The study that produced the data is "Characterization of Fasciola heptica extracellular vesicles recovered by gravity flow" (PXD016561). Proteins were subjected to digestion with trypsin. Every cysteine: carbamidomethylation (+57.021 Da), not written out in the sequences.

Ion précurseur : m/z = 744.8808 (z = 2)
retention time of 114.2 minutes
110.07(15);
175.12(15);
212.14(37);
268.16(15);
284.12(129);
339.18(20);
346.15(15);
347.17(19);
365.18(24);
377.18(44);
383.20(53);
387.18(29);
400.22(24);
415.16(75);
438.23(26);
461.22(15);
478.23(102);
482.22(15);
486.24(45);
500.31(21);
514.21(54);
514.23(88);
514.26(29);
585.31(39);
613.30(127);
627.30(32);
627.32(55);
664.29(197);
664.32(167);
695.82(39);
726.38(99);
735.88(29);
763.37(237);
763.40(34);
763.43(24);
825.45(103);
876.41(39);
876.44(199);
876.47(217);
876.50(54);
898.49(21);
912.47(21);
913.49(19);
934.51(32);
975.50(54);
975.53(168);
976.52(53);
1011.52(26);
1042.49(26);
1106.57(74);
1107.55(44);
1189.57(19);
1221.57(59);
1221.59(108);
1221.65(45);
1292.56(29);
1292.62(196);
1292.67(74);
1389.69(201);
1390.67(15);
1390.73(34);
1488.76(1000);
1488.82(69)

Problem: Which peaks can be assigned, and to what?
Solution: 1488.76: precursor; 763.37: y6; 876.47: y7; 1389.69: y12; 664.29: y5; 1292.62: y11; 975.53: y8; 284.12: int. PAD; 613.30: b6; 1221.59: y10; 825.45: b8; 478.23: y4; 726.38: b7; 514.23: b5; 415.16: int. PADM; 1106.57: y9; 383.20: b4; 486.24: a5; 377.18: y3; 735.88: precursor-H2O^2+; 1011.52: b9; 365.18: b4-H2O; 175.12: y1; 268.16: b3

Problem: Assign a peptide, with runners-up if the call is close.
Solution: {"VPADMVLVWTSDR": 0.99}

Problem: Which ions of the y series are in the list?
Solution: y1, y3, y4, y5, y6, y7, y8, y9, y10, y11 and y12.

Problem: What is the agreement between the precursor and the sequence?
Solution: The theoretical value, m/z 744.8794, yields a relative error of +1.9 ppm.